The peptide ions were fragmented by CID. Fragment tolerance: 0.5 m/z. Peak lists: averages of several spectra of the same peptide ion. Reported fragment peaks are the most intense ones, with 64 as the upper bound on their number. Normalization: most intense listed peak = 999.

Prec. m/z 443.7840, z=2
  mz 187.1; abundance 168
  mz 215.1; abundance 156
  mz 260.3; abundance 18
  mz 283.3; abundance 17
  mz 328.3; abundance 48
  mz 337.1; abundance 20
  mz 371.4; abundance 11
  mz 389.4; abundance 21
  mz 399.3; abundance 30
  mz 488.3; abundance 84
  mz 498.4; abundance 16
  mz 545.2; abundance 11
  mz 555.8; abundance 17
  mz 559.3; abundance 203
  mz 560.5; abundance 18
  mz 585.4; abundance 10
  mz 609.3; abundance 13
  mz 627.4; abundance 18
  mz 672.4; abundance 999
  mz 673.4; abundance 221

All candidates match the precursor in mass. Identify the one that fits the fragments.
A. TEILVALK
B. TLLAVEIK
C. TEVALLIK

It's B: TLLAVEIK.

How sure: 99%
Annotated peaks: 187.1 a2, 215.1 b2, 328.3 b3, 337.1 y6++, 389.4 y3, 399.3 b4, 488.3 y4, 498.4 b5, 559.3 y5, 672.4 y6, 673.4 y6 iso1